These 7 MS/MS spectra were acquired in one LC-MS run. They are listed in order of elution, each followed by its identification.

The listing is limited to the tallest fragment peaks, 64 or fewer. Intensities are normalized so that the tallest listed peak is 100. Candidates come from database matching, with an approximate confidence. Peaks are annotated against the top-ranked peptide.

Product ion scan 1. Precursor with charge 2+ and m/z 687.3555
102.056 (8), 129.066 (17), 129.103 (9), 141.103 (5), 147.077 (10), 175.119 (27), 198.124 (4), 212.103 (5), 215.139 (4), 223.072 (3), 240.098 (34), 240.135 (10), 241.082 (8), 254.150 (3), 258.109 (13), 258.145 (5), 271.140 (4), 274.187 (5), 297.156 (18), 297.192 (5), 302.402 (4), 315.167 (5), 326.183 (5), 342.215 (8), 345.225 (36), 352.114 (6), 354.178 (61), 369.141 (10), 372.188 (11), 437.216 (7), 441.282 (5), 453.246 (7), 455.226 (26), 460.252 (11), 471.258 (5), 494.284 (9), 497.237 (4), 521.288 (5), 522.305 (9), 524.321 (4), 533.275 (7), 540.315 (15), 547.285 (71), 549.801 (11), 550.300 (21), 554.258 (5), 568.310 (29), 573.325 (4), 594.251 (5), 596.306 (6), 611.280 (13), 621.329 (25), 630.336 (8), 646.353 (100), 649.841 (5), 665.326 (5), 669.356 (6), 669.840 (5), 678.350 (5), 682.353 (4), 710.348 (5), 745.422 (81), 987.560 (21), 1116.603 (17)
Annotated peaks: 646.353: y6; 745.422: y7; 547.285: y5; 354.178: internal EK[+114.0429]-18; 345.225: y3; 240.098: b2-18; 175.119: y1; 987.560: y8; 1116.603: y9; 611.280: b4-18; 258.109: b2; 549.801: y9-18^2; 460.252: y4; 372.188: internal EK[+114.0429]; 369.141: b3-18; 494.284: y8^2; 102.056: a1; 241.082: b2-17; 342.215: internal K[+114.0429]V; 453.246: internal EK[+114.0429]V-18; 710.348: b5-18; 274.187: y2; 315.167: y6-17^2; 471.258: internal EK[+114.0429]V; 678.350: parent-18^2; 441.282: internal K[+114.0429]VV
Best match: EQEK[+114.0429]VVSDAVR 0.99
Theoretical neutral mass: 1372.6947 Da
Taxon: Homo sapiens
Order not fixed by the main ion series: E1-Q2

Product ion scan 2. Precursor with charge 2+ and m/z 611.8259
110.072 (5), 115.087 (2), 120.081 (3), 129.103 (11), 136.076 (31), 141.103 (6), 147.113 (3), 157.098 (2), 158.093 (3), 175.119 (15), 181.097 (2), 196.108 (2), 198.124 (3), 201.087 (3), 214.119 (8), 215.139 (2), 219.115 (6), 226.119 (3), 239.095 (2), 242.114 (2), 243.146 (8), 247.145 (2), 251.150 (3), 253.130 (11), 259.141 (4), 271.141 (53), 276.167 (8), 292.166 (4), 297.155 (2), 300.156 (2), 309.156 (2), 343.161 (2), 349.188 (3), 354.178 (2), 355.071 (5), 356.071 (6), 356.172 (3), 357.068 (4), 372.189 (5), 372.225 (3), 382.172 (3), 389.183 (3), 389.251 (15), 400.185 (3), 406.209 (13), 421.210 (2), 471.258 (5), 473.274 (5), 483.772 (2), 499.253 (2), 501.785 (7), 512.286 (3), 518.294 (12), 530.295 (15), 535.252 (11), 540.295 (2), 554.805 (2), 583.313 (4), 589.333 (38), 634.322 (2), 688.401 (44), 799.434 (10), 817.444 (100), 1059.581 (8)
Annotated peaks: 817.444: y7; 688.401: y6; 589.333: y5; 136.076: imm. Y; 175.119: y1; 389.251: y3; 530.295: y8^2; 406.209: b2; 518.294: y4; 535.252: b3; 799.434: y7-18; 276.167: y2; 1059.581: y8; 372.189: internal K[+114.0429]E; 471.258: internal K[+114.0429]EV; 259.141: y2-17; 389.183: b2-17; 372.225: y3-17; 158.093: y1-17; 201.087: internal AE; 634.322: b4; 300.156: internal EVA; 354.178: internal K[+114.0429]E-18; 215.139: internal LT
Best match: YK[+114.0429]EVAELTR 0.99
Theoretical neutral mass: 1221.6354 Da
Taxon: Homo sapiens
Order not fixed by the main ion series: none

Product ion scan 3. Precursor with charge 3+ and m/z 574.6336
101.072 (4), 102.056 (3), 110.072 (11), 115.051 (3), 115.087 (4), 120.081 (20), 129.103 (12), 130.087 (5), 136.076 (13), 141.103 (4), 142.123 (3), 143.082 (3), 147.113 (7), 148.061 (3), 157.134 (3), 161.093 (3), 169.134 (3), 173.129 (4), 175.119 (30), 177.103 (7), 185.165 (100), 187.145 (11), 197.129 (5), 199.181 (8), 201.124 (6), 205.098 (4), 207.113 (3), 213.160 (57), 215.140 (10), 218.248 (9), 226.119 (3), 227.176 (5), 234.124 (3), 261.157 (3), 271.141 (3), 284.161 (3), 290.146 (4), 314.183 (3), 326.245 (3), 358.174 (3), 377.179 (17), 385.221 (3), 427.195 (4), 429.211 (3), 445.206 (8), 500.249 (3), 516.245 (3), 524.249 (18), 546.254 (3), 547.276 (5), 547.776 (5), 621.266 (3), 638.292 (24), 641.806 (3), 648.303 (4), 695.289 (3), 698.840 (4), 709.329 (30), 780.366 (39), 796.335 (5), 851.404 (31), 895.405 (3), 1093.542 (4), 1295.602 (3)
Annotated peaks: 185.165: a2; 213.160: b2; 780.366: y7; 851.404: y8; 175.119: y1; 709.329: y6; 638.292: y5; 120.081: imm. F; 524.249: y4; 377.179: y3; 187.145: internal LT-28; 215.140: internal LT; 445.206: internal SDK[+114.0429]; 199.181: internal LL-28; 197.129: internal LT-18; 227.176: internal LL; 547.776: y9^2 iso1; 547.276: y9^2; 427.195: internal SDK[+114.0429]-18; 1093.542: y9; 115.087: internal AA-28; 648.303: y11^2; 290.146: y2; 516.245: internal SDK[+114.0429]A; 429.211: internal DK[+114.0429]A; 621.266: y5-17; 546.254: internal TSDK[+114.0429]; 314.183: internal K[+114.0429]A; 500.249: internal DK[+114.0429]AA; 385.221: internal K[+114.0429]AA; 358.174: internal DK[+114.0429]; 326.245: b3; 1295.602: y11; 143.082: internal AA
Best match: VLLTSDK[+114.0429]AAANFSDR 0.99
Theoretical neutral mass: 1720.8744 Da
Taxon: Homo sapiens
Order not fixed by the main ion series: V1-L2, S5-D6

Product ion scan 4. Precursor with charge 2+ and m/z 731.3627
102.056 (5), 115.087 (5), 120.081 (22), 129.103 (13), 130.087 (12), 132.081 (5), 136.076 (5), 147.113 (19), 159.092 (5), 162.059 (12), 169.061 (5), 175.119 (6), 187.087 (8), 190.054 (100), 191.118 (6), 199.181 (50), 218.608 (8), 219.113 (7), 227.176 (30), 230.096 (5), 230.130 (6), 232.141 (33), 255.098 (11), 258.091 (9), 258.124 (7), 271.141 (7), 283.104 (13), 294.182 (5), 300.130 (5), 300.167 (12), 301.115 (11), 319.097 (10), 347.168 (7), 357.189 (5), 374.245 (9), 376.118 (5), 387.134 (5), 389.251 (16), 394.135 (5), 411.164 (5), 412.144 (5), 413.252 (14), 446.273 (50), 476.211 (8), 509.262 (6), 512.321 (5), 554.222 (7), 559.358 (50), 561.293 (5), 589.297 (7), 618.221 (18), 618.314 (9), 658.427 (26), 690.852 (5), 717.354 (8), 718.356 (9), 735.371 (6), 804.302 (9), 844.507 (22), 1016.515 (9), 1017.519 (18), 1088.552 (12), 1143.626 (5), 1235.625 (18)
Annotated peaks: 190.054: b1; 559.358: y4; 446.273: y3; 658.427: y5; 844.507: y6; 147.113: y1; 618.221: b5; 389.251: y2; 413.252: internal LGK[+114.0429]; 129.103: y1-18; 283.104: internal EGN-18; 300.167: internal GK[+114.0429]; 162.059: a1; 130.087: y1-17; 301.115: internal EGN; 255.098: b2-64; 319.097: b2; 804.302: b6; 554.222: b5-64; 300.130: internal GNQ; 159.092: imm. W; 376.118: b3; 102.056: imm. E; 512.321: internal VLGK[+114.0429]; 1143.626: y9
Best match: [+42.0106]-M[+15.9949]EGNQWVLGK[+114.0429]K 0.99
Theoretical neutral mass: 1460.7082 Da
Taxon: Homo sapiens
Order not fixed by the main ion series: N4-Q5

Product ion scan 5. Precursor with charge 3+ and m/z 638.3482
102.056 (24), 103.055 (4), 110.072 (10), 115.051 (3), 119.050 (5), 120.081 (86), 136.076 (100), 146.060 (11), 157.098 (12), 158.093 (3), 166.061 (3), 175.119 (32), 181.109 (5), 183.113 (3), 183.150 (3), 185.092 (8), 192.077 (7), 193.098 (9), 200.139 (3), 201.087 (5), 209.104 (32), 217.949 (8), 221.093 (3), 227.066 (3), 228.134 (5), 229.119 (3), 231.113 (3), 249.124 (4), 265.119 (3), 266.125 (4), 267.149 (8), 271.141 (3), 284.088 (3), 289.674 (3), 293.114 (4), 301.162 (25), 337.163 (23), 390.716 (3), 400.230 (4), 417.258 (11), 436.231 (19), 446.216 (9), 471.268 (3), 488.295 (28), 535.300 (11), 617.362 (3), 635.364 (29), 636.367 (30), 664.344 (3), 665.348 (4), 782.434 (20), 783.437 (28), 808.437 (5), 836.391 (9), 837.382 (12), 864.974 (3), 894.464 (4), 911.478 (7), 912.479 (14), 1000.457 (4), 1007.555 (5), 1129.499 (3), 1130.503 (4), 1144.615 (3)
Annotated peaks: 136.076: imm. Y; 175.119: y1; 102.056: imm. E; 157.098: a2; 110.072: imm. H; 185.092: b2; 1007.555: y9; 808.437: y13^2; 228.134: internal GLG; 1144.615: y10; 864.974: y14^2; 158.093: y1-17; 617.362: y5; 390.716: y6^2
Best match: SPLTQK[+114.0429]HGLGYSLLER 0.90
Theoretical neutral mass: 1912.0167 Da
Taxon: Homo sapiens
Order not fixed by the main ion series: S1-P2, T4-K6, G8-G10, S12-E15

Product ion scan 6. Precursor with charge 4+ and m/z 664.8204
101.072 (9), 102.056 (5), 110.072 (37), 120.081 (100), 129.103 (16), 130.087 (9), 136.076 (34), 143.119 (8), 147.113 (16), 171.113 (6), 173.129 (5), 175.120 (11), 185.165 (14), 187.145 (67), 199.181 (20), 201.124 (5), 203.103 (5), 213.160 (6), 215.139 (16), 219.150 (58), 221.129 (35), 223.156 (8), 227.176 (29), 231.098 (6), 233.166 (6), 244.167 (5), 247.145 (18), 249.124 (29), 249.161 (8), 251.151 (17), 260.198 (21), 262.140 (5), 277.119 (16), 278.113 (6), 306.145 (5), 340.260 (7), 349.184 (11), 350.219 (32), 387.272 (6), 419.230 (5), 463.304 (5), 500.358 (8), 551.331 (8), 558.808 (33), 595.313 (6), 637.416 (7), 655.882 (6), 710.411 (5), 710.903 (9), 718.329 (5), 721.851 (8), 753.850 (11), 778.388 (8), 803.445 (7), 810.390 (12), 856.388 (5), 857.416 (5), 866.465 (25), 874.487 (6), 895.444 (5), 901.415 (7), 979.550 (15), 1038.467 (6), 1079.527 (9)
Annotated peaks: 120.081: imm. F; 219.150: a2; 110.072: imm. H; 247.145: b2; 810.390: y14^2; 349.184: y3; 753.850: y13^2; 175.120: y1; 778.388: y14-64^2; 721.851: y13-64^2; 901.415: y8; 1038.467: y9; 895.444: y16^2; 102.056: imm. E; 718.329: y12^2
Best match: FVFETENGLLALM[+15.9949]HHSNHVDSSR 0.90
Theoretical neutral mass: 2655.2500 Da
Taxon: Homo sapiens
Order not fixed by the main ion series: F1-V2, F3-N7, G8-L9, L12-H14, S16-D20

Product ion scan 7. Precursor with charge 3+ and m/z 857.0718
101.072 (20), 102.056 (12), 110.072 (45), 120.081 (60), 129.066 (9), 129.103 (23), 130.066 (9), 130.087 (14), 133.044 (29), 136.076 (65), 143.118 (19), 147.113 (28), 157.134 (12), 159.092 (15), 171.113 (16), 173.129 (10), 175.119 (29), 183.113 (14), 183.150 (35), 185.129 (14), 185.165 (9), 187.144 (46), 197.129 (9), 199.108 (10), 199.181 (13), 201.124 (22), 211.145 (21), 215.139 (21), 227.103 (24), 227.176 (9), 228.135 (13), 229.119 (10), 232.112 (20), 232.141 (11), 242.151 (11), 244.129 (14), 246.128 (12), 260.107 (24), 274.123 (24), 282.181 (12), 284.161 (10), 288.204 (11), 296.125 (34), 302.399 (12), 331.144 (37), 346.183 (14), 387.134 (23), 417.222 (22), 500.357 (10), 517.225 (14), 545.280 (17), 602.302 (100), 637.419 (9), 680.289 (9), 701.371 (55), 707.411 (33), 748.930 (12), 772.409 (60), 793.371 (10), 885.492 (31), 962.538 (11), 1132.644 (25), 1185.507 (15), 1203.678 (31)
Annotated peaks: 602.302: y6; 136.076: imm. Y; 772.409: y8; 701.371: y7; 331.144: b3; 885.492: y9; 175.119: y1; 133.044: a1; 274.123: internal C[+57.0215]L; 260.107: b2; 227.103: internal PE; 387.134: internal PEC[+57.0215]; 417.222: y4; 232.112: a2; 101.072: imm. Q; 143.118: internal VA-28; 545.280: y5; 171.113: internal VA; 159.092: imm. W; 1185.507: b9; 346.183: y3; 185.129: internal LA; 517.225: b4; 199.181: internal LL-28; 228.135: internal LN; 157.134: internal LA-28; 246.128: internal C[+57.0215]L-28; 102.056: imm. E; 232.141: y2; 199.108: internal PE-28; 793.371: b6; 680.289: b5; 227.176: internal LL
Best match: C[+57.0215]VAWYLNYDPEC[+57.0215]LLAVGQANGR 0.99
Theoretical neutral mass: 2568.1890 Da
Taxon: Homo sapiens
Order not fixed by the main ion series: C1-V2, N7-D9, P10-L13

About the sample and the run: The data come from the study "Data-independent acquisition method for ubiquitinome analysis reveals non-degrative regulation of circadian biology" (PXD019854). Taxon: Homo sapiens. The sample: strain: U2OS; material: cells; treatment: MG132 (proteasome inhibitor); dose: 10 µM; time: 4 h; medium: DMEM with 10% fetal bovine serum; extract: diGly (K-ε-GG) antibody enrichment; fraction: pool P2. The digestion used trypsin. Which instrument and fragmentation? Q Exactive and HCD.